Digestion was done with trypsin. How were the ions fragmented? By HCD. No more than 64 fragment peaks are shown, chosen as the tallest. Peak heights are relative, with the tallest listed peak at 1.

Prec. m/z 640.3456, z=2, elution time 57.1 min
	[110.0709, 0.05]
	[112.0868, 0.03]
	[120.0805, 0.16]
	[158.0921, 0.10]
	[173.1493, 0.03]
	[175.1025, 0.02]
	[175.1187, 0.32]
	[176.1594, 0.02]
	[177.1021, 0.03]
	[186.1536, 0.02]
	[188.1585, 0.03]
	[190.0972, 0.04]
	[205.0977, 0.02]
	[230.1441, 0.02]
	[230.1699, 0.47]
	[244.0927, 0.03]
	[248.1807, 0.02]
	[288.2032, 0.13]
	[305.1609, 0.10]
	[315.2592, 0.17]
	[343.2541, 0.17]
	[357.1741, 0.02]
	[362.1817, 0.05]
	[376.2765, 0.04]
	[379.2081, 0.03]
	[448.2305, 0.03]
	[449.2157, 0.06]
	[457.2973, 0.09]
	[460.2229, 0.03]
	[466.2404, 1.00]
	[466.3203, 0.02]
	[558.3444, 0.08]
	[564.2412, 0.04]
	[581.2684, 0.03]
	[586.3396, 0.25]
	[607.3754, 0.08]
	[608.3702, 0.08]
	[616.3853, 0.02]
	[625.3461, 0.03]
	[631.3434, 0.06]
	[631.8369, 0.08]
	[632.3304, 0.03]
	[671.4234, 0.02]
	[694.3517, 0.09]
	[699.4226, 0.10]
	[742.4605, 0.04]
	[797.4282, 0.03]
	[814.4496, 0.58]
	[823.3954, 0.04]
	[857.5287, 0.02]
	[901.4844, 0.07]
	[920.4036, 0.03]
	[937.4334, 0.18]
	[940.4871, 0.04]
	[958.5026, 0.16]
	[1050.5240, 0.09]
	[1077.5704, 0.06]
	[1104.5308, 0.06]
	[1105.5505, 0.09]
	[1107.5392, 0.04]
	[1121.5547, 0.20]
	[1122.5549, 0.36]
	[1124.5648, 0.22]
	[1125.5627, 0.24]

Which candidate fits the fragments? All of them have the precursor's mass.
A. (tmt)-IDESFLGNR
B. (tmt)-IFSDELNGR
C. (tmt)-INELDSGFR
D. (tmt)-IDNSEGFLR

(C)
The b and y ion matches total 3 for A, 3 for B, 14 for C and 4 for D.

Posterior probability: 99%
Labelled peaks: 466.24 [y4]; 814.45 [b5]; 230.17 [tag ion]; 175.12 [y1]; 586.34 [b3]; 937.43 [y8]; 343.25 [b1]; 315.26 [a1]; 120.08 [Imm-F]; 958.50 [b7]; 699.42 [b4]; 305.16 [y2-NH3]; 158.09 [y1-NH3]; 457.30 [b2]; 694.35 [y6]; 558.34 [a3]; 631.84 [prec-NH3^2]; 901.48 [b6]; 631.34 [prec-H2O^2]; 449.22 [y4-NH3]; 362.18 [y3-NH3]; 564.24 [y5-NH3]; 823.40 [y7]; 940.49 [b7-H2O]; 920.40 [y8-NH3]; 379.21 [y3]; 581.27 [y5]; 448.23 [y4-H2O]; 244.09 [NE internal]; 797.43 [b5-NH3]; 177.10 [GF-CO internal]; 112.09 [Imm-R-NH3]; 205.10 [GF internal]; 357.17 [NEL internal]